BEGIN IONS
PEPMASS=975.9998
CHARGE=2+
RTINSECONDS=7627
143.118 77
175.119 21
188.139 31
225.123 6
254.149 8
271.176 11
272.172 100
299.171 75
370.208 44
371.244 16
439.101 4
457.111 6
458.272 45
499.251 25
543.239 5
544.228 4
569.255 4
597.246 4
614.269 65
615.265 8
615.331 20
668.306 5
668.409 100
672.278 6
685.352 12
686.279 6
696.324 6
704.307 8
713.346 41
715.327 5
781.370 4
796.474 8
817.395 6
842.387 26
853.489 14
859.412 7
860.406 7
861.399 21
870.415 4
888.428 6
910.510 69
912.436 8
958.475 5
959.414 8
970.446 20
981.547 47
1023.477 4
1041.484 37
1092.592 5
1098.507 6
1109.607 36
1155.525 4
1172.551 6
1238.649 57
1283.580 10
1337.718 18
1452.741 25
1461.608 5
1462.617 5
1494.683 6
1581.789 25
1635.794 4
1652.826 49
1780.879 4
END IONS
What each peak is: 175.119 y1; 272.172 y2; 371.244 y3; 458.272 y4; 668.409 y6; 796.474 y7; 853.489 y8; 910.510 y9; 981.547 y10; 1109.607 y11; 1238.649 y12; 1337.718 y13; 1452.741 y14; 1581.789 y15; 1652.826 y16; 1780.879 y17; 299.171 b2; 370.208 b3; 499.251 b4; 713.346 b6; 842.387 b7; 970.446 b8; 1041.484 b9; 1098.507 b10; 1155.525 b11; 1283.580 b12; 1635.794 y16-NH3; 597.246 b5-NH3; 696.324 b6-NH3; 1023.477 b9-H2O; 143.118 a1; 271.176 a2; 685.352 a6
Best match: (+57.02)-IQAEDVEQAGGQPISVPR - 0.85
Modifications: carbamidomethylation on the N-terminus; Elemental formula: C82H135N25O30; Error: +2.2 ppm; Explained intensity: 78%; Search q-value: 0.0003; Stretches of unproven order: P13-I14

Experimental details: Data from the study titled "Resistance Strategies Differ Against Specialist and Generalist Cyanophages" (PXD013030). The protease used was trypsin. Spectra were recorded on Q Exactive using HCD fragmentation.